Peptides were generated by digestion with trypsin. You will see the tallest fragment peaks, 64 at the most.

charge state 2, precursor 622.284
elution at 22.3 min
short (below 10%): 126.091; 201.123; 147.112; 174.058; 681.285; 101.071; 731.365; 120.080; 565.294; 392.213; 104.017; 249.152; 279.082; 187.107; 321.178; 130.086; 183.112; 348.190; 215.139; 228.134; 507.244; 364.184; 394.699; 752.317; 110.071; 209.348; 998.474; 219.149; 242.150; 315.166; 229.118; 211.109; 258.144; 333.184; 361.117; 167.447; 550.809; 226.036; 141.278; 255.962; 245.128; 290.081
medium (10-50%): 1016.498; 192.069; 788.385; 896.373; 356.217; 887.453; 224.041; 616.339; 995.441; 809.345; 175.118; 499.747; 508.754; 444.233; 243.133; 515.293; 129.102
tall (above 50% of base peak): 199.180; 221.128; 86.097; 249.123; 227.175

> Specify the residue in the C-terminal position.
K = lysine.

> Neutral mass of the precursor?
With 1.00728 as the proton mass, (m/z − 1.00728) × 2 = 1242.553 Da.

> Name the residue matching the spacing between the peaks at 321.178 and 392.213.
The gap comes to 71.035. The residue that fits is alanine (A), residue mass 71.037.

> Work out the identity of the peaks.
y1 (147.11); y3 (321.18); y4 (392.21); y5 (507.24); y6 (681.29); y7 (752.32); y8 (809.35); y9 (896.37); y10 (995.44); b2 (249.12); b3 (348.19); y1-H2O (129.10); y1-NH3 (130.09); a2 (221.13); internal VSGA (315.17); internal AC[Propionamide]D (361.12); imm F (120.08)

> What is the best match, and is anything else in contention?
* TFVSGAC[Propionamide]DASSK, near certain

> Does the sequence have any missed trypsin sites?
The peptide contains none.

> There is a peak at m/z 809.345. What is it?
For m/z 809.345, the assignment is y8: the last 8 residues (GACDASSK), charge 1+.

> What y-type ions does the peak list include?
y1, y3, y4, y5, y6, y7, y8, y9 and y10.